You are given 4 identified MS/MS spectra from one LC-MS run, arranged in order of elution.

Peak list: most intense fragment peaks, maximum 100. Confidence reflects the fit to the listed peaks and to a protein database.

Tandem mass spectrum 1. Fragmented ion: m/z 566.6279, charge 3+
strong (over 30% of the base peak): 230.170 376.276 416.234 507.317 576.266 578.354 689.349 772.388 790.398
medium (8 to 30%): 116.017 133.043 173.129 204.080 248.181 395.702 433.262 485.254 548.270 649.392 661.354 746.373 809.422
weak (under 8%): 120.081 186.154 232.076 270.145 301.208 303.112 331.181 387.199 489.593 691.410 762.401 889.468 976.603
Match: (tmt)-ADC(cam)ITVC(cam)AAMK(tmt) (confidence 99%)
Modified residues: a TMT 6/10/11-plex tag on the N-terminus, carbamidomethylation on C3, carbamidomethylation on C7 and a TMT 6/10/11-plex tag on K11; Share of listed intensity explained: 83%; Cleavage: one end was not made by the enzyme
Peaks accounted for:
133.04 → imm C(cam)
204.08 → C(cam)A-CO internal
230.17 → cleaved tag
232.08 → C(cam)A internal
301.21 → b_1
303.11 → C(cam)AA internal
376.28 → y_1
416.23 → b_2
507.32 → y_2
548.27 → a_3
576.27 → b_3
578.35 → y_3
649.39 → y_4
661.35 → a_4
689.35 → b_4
762.40 → a_5
772.39 → b_5-H2O
790.40 → b_5
809.42 → y_5
889.47 → b_6

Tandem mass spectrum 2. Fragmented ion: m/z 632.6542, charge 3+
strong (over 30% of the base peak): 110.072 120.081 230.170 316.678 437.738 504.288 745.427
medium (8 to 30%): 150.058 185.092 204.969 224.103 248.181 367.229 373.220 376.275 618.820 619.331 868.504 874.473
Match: (tmt)-HHQIEFTGGLGPSVGM (confidence 90%)
Modified residues: a TMT 6/10/11-plex tag on the N-terminus; Share of listed intensity explained: 84%; Protein match: Alanine--glyoxylate aminotransferase (agxtb, Q6PHK4); Protein positions: 373-388; Cleavage: one end was not made by the enzyme
Peaks accounted for:
110.07 → imm H
120.08 → imm F
150.06 → y_1
185.09 → PS internal
230.17 → cleaved tag
316.68 → b_3(2+)
367.23 → b_1
373.22 → b_4(2+)
437.74 → b_5(2+)
504.29 → b_2
618.82 → b_9(2+)
745.43 → b_4
874.47 → b_5

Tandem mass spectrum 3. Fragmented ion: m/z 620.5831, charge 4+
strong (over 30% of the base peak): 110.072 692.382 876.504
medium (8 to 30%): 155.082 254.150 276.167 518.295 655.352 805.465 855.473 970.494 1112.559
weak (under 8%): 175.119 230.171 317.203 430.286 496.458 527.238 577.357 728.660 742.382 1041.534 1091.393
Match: (tmt)-SLFDIAHTPGVAADLSHIETR (confidence 99%)
Modified residues: a TMT 6/10/11-plex tag on the N-terminus; Share of listed intensity explained: 94%; Protein match: Malate dehydrogenase (mdh2, Q7T334); Protein positions: 53-73; Cleavage: one end was not made by the enzyme
Peaks accounted for:
110.07 → imm H
155.08 → PG internal
175.12 → y_1
230.17 → cleaved tag
254.15 → PGV internal
276.17 → y_2
317.20 → b_1
430.29 → b_2
518.30 → y_4
577.36 → b_3
655.35 → y_5
692.38 → b_4
742.38 → y_6
805.47 → b_5
855.47 → y_7
876.50 → b_6
970.49 → y_8
1041.53 → y_9
1112.56 → y_10

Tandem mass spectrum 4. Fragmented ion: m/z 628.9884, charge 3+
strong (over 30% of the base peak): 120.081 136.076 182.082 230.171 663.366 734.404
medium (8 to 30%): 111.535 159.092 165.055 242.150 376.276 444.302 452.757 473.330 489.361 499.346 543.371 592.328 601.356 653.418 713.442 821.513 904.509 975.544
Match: (tmt)-FQSAAIGALQEASEAY (confidence 90%)
Modified residues: a TMT 6/10/11-plex tag on the N-terminus; Share of listed intensity explained: 68%; Protein match: Histone H3.3 (h3f3a, Q6PI20); Protein positions: 85-100; Cleavage: one end was not made by the enzyme
Peaks accounted for:
120.08 → imm F
136.08 → imm Y
182.08 → y_1
230.17 → cleaved tag
242.15 → LQ internal
592.33 → b_3
663.37 → b_4
734.40 → b_5
904.51 → b_7
975.54 → b_8

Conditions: The origin of the sample is Danio rerio. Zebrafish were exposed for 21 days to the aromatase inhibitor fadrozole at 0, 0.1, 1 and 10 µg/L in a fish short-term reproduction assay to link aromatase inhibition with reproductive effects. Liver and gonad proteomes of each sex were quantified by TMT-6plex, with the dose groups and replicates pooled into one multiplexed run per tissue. Sample details: material: liver; time: 21 days exposure. The proteins underwent trypsin digestion. These spectra were measured on Q Exactive.